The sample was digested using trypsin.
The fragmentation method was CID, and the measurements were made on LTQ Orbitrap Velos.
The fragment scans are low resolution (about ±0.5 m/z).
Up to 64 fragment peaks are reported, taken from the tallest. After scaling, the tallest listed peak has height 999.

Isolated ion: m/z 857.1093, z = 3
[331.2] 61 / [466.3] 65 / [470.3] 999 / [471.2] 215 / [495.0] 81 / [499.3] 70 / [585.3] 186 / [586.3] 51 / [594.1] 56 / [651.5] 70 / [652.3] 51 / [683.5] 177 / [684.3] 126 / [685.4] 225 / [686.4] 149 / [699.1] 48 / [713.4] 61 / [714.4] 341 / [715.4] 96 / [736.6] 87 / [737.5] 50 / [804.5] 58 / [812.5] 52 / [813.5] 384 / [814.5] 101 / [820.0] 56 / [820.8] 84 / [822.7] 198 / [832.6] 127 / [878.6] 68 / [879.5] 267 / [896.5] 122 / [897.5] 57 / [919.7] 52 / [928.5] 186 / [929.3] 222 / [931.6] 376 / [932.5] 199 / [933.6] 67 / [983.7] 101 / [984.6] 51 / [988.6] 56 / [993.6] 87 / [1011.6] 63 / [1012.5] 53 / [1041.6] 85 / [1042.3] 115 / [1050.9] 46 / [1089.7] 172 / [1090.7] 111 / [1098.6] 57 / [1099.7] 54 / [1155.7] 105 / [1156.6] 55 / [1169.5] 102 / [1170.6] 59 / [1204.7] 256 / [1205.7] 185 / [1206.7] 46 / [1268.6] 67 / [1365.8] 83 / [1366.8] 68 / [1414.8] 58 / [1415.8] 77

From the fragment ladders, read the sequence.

Converting the precursor at m/z 857.1093 (3+) to neutral mass gives 2568.306 Da.

y ladder as read from the C-terminus, with water plus a proton (19.018) as the base:
y(n) 470.3: +451.3 = a gap, left open
y(n) 585.3: +115.0 = D
y(n) 714.4: +129.1 = E
y(n) 813.5: +99.1 = V
y(n) 983.7: +170.2 = maybe A + V, or G + L/I; order not shown
y(n) 1098.6: +114.9 = D
y(n) 1155.7: +57.1 = G
y(n) 1268.6: +112.9 = L/I
y(n) 1365.8: +97.2 = P
Gap between the last y ion and the whole peptide (MH+): 1203.5 = a gap, left open

For the b series, read from the N-terminus and start from a proton (1.007):
b1 331.2: +330.2 = T with the terminal +229.16
b3 499.3: +168.1 = maybe A + P; order not shown
b4 685.4: +186.1 = W
b5 832.6: +147.2 = F
b6 931.6: +99.0 = V
b7 988.6: +57.0 = G
b8 1089.7: +101.1 = T
b9 1204.7: +115.0 = D
b11 1414.8: +210.1 = maybe L/I + P; order not shown

Together the steps give [TMT6plex]-T<168.1>WFVGTDPLGD<170.2>VED<451.3>, with each open stretch written as its mass. Leu and Ile weigh the same, so both are written L.

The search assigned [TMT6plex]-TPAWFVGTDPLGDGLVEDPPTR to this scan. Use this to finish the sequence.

PA accounts for the 168.1 gap (calc. 168.090).
GL accounts for the 170.2 gap (calc. 170.106).
PPTR accounts for the 451.3 gap (calc. 451.254).
Peptide mass: 2568.306 Da (calculated).

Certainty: 99%
Peak annotations:
ion	m/z
y4	470.3
y5	585.3
y6	714.4
y7	813.5
y9	983.7
y10	1098.6
y11	1155.7
y12	1268.6
y13	1365.8
y13++	683.5
y16++	820.0
b1	331.2
b3	499.3
b4	685.4
b5	832.6
b6	931.6
b7	988.6
b7++	495.0
b8	1089.7
b9	1204.7
b11	1414.8
b12++	736.6
b14++	822.7
b16++	928.5
b11-H2O++	699.1
b16-H2O++	919.7
b18-H2O++	1041.6
a5	804.5
y4 13C	471.2
y5 13C	586.3
y6 13C	715.4
b6 13C	932.5
y9 13C	984.6
b8 13C	1090.7
y11 13C	1156.6
b9 13C	1205.7
y13 13C	1366.8